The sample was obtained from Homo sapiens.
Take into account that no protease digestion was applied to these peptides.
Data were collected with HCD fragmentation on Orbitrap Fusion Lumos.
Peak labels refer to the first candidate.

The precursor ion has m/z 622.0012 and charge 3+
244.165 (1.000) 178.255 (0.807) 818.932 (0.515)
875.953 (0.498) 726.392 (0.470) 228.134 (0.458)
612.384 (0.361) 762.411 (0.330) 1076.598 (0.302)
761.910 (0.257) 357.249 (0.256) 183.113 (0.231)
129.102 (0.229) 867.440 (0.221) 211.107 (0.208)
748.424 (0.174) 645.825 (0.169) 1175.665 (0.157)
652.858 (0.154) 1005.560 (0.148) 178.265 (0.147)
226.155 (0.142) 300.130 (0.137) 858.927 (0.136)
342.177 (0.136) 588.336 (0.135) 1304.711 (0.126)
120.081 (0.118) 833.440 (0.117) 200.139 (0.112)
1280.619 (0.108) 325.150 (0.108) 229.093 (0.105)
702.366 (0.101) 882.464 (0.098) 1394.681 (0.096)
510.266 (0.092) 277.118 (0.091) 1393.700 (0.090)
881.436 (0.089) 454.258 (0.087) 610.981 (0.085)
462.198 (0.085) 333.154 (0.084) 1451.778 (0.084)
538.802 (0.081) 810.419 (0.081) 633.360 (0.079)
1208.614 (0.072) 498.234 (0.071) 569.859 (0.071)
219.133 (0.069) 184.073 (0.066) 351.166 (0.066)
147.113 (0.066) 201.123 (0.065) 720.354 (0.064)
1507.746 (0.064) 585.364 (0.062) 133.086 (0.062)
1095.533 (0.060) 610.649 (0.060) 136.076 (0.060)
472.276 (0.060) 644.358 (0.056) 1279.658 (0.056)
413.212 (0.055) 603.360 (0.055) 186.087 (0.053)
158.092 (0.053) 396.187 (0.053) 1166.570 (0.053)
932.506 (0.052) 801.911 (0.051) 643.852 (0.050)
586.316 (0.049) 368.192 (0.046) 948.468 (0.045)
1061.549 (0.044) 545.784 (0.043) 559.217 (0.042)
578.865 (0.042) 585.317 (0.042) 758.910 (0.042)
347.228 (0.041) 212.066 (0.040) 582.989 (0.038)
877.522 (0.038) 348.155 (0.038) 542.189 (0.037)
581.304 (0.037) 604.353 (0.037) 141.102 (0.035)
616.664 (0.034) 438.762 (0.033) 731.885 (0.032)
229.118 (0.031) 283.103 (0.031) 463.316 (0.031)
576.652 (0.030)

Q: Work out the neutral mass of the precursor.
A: The m/z less the proton mass (1.00728), all multiplied by 3, is 1862.982 Da.

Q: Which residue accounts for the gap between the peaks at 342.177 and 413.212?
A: A residue mass of 71.037, that of alanine (A), matches the observed gap of 71.035.

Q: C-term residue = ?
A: Lysine, written K.

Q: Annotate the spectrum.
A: 147.113 y1, 244.165 y2, 357.249 y3, 472.276 y4, 585.364 y5, 748.424 y6, 438.762 y7^2+, 1005.560 y8, 1076.598 y9, 538.802 y9^2+, 1175.665 y10, 588.336 y10^2+, 1304.711 y11, 652.858 y11^2+, 1451.778 y12, 726.392 y12^2+, 761.910 y13^2+, 818.932 y14^2+, 875.953 y15^2+, 228.134 b2, 342.177 b3, 413.212 b4, 1507.746 b13, 129.102 y1-18, 226.155 y2-18, 643.852 y11-18^2+, 810.419 y14-17^2+, 867.440 y15-17^2+, 211.107 b2-17, 325.150 b3-17, 396.187 b4-17, 801.911 b14-18^2+, 200.139 a2, 158.092 internal NA-28, 186.087 internal NA, 201.123 internal EV-28, 229.093 internal NN, 229.118 internal EV, 277.118 internal FE, 300.130 internal NNA, 333.154 internal NAF, 348.155 internal AFE, 462.198 internal NAFE, 120.081 immonium F, 136.076 immonium Y, 644.358 y11-18^2+ M+1, 762.411 y13^2+ M+1

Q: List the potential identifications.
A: LNNAFEVAEKYLDIPK (prob. 0.99)

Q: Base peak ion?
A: For m/z 244.165, the assignment is y2: the last 2 residues (PK), charge 1+.

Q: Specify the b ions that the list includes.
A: b2, b3, b4 and b13.